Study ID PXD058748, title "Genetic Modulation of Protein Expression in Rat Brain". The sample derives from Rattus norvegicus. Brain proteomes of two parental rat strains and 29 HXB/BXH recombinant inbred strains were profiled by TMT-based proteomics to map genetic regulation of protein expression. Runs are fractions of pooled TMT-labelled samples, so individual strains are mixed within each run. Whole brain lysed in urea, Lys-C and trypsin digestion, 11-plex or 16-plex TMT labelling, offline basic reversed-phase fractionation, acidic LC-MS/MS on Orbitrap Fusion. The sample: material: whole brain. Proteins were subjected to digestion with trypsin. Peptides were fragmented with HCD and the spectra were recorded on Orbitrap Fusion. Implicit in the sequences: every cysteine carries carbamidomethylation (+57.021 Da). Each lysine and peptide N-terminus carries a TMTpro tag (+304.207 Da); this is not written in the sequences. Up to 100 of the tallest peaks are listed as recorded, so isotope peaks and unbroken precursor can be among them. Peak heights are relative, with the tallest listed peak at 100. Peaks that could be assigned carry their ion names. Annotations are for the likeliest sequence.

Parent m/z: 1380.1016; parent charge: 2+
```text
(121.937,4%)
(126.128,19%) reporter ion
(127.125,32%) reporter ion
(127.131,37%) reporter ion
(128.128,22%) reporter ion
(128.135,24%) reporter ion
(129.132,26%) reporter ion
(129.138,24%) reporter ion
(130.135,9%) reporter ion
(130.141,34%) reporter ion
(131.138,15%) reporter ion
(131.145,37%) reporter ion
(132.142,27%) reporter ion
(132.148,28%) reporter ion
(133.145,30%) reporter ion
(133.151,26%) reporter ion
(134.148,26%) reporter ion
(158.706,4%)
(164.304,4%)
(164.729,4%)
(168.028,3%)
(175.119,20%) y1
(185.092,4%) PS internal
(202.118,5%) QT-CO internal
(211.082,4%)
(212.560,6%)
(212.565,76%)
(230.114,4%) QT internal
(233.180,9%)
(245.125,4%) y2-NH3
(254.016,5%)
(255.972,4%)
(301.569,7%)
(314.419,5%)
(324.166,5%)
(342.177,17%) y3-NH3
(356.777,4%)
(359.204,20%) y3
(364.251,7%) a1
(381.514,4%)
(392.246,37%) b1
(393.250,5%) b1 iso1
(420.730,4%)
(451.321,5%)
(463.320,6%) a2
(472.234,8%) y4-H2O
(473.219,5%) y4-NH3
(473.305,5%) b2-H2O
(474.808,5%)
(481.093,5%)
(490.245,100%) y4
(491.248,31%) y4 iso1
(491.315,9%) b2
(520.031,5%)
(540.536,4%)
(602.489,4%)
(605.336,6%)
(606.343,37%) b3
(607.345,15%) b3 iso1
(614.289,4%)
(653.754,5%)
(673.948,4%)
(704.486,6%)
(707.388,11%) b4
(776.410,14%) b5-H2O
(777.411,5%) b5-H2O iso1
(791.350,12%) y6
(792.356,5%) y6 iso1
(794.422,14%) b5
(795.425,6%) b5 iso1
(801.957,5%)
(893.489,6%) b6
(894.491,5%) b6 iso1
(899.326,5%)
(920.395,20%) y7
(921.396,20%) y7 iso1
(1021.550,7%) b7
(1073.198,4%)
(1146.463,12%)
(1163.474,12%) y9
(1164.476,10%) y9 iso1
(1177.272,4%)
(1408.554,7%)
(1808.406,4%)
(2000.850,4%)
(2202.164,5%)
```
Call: SVDTSVQTDDEDQDEWDMPSR
ID confidence: near certain, 99%
Modified residues: only the fixed ones | Elemental formula: C106[13C]7H172N28[15N]2O48S | Precursor mass error: +1.8 ppm | Cleavages seen: 13 of 20 | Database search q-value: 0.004 | Source protein: Protein piccolo (Pclo, Q9JKS6) | Protein positions: 3412-3432 | Protein's organism: Rattus norvegicus | Order taken from the database: T8-D12, Q13-D14, W16-D17, P19-S20